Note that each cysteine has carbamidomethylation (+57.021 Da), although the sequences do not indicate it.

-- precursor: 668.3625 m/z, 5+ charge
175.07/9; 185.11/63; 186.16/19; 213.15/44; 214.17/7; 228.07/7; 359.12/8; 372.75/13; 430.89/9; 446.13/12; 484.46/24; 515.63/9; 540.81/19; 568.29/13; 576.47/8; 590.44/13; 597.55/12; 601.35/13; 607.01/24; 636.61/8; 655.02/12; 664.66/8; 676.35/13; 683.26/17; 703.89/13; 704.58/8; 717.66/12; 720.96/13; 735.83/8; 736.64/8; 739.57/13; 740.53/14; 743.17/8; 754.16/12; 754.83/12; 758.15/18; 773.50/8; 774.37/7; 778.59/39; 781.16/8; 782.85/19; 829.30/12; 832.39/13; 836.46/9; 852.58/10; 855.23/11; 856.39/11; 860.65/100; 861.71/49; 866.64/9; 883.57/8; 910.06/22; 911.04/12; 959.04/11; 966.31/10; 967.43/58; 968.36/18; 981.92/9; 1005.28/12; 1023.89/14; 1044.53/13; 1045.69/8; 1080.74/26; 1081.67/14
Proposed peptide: IVLDVERPTVGLLNVGTEEMKGNEAVKEAAR
Assignment confidence: 0.99
Other possibilities: none in contention
Formula: C143H245N41O48S; Theoretical neutral mass: 3336.7711 Da; Explained intensity: 26%; Bond coverage: 6 of 30; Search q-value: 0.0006; Protein's organism: Methylorubrum extorquens; Order not fixed by the main ion series: I1-V2, D4-L13, T17-R31
Assigned peaks:
175.07/9 (n/a); 185.11/63 (n/a); 186.16/19 (n/a); 213.15/44 (b2); 214.17/7 (n/a); 228.07/7 (n/a); 359.12/8 (n/a); 372.75/13 (n/a); 430.89/9 (n/a); 446.13/12 (n/a); 484.46/24 (n/a); 515.63/9 (n/a); 540.81/19 (n/a); 568.29/13 (n/a); 576.47/8 (n/a); 590.44/13 (n/a); 597.55/12 (n/a); 601.35/13 (n/a); 607.01/24 (n/a); 636.61/8 (n/a); 655.02/12 (n/a); 664.66/8 (n/a); 676.35/13 (n/a); 683.26/17 (n/a); 703.89/13 (b13²⁺); 704.58/8 (n/a); 717.66/12 (n/a); 720.96/13 (n/a); 735.83/8 (n/a); 736.64/8 (n/a); 739.57/13 (n/a); 740.53/14 (n/a); 743.17/8 (n/a); 754.16/12 (n/a); 754.83/12 (n/a); 758.15/18 (n/a); 773.50/8 (n/a); 774.37/7 (n/a); 778.59/39 (n/a); 781.16/8 (n/a); 782.85/19 (n/a); 829.30/12 (n/a); 832.39/13 (y15²⁺); 836.46/9 (n/a); 852.58/10 (n/a); 855.23/11 (n/a); 856.39/11 (n/a); 860.65/100 (y16²⁺); 861.71/49 (n/a); 866.64/9 (n/a); 883.57/8 (n/a); 910.06/22 (y17²⁺); 911.04/12 (n/a); 959.04/11 (n/a); 966.31/10 (n/a); 967.43/58 (y18²⁺); 968.36/18 (n/a); 981.92/9 (n/a); 1005.28/12 (y28³⁺); 1023.89/14 (b9 or y19²⁺); 1044.53/13 (n/a); 1045.69/8 (n/a); 1080.74/26 (n/a); 1081.67/14 (n/a)

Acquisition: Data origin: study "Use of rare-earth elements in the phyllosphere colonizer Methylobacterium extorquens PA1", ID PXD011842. Sample source (organism): Methylorubrum extorquens PA1. Digested with trypsin. Instrument and fragmentation method: Orbitrap Fusion, HCD. Low-resolution MS/MS; allow 0.5 m/z on fragment masses.